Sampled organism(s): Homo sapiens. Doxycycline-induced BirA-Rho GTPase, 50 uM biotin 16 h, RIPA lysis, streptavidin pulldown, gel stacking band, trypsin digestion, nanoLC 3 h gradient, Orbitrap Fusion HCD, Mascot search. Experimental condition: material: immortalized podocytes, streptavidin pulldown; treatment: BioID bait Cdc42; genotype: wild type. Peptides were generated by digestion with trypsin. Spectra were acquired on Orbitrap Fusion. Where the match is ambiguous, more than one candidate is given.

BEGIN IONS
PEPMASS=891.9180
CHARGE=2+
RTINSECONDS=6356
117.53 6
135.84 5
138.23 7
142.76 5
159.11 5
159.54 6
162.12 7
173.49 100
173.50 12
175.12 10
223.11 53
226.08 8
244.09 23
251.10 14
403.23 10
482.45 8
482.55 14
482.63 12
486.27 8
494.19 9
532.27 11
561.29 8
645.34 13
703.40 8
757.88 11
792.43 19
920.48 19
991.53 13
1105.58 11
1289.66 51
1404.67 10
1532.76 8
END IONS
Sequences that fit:
#1 SYQDPSNAQFLES[Formyl]IR (85%)
Theoretical neutral mass: 1781.8220 Da | Precursor error: -0.3 ppm | Matched intensity: 50% | Cleavages seen: 9 of 14 | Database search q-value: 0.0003 | Protein match: NSFL1 cofactor p47 (NSFL1C, Q9UNZ2) | Residues: 200-214 | Taxon: Homo sapiens | Observed mass: 1781.821 Da | Order not shown by the fragments: S1-Y2, P5-S6, F10-E12, S13-I14
What each peak is: 175.12 -> y1, 223.11 -> a2, 244.09 -> internal QD, 251.10 -> b2, 403.23 -> y3, 494.19 -> b4, 757.88 -> y13-H2O^2, 792.43 -> y6, 920.48 -> y7, 991.53 -> y8, 1105.58 -> y9, 1289.66 -> y11, 1404.67 -> y12